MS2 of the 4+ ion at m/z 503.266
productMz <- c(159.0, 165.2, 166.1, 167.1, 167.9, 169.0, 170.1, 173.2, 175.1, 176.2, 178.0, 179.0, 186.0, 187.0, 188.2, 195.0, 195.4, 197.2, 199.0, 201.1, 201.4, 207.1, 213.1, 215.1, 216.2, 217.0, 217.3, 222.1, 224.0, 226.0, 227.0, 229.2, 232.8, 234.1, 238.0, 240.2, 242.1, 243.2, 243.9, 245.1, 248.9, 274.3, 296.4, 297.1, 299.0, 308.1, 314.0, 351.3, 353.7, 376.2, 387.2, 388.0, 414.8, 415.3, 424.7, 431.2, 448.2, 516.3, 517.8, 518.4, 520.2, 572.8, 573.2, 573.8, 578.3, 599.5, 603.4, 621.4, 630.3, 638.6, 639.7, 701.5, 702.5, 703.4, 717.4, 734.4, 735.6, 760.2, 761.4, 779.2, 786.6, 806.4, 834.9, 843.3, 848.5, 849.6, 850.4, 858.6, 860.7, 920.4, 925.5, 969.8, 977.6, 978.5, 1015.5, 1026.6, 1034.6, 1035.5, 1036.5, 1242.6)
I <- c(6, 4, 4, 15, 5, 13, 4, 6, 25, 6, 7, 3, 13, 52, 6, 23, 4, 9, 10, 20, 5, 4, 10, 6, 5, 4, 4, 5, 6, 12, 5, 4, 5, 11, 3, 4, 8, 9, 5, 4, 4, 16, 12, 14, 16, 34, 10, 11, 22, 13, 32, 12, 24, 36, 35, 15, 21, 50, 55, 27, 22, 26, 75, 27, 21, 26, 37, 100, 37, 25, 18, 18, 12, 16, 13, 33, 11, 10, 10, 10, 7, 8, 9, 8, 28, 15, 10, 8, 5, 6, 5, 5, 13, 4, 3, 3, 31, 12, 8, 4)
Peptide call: LGHPDTLNQGEFK(cam)ELVR
Confidence: about even, 55%
Other contenders: LGHPDTLNQGEFKE(cam)LVR (less likely, 15%); anything else (less likely, 30%)
Neutral mass: 2009.035 Da
Ion assignments (top candidate): 175.1 is y_1; 274.3 is y_2; 387.2 is y_3; 516.3 is y_4; 701.5 is y_5; 351.3 is y_5++; 848.5 is y_6; 977.6 is y_7; 1034.6 is y_8; 517.8 is y_8++; 920.4 is y_15++; 308.1 is b_3; 520.2 is b_5; 621.4 is b_6; 734.4 is b_7; 424.7 is b_8++; 603.4 is b_6-H2O; 1015.5 is b_10-H2O; 572.8 is b_11-H2O++ or y_9-H2O++; 735.6 is b_7 isotope; 849.6 is y_6 isotope; 978.5 is y_7 isotope; 1035.5 is y_8 isotope

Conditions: Enzyme: trypsin. Data acquired on Orbitrap Fusion. The fragment scans are low resolution (about ±0.5 m/z).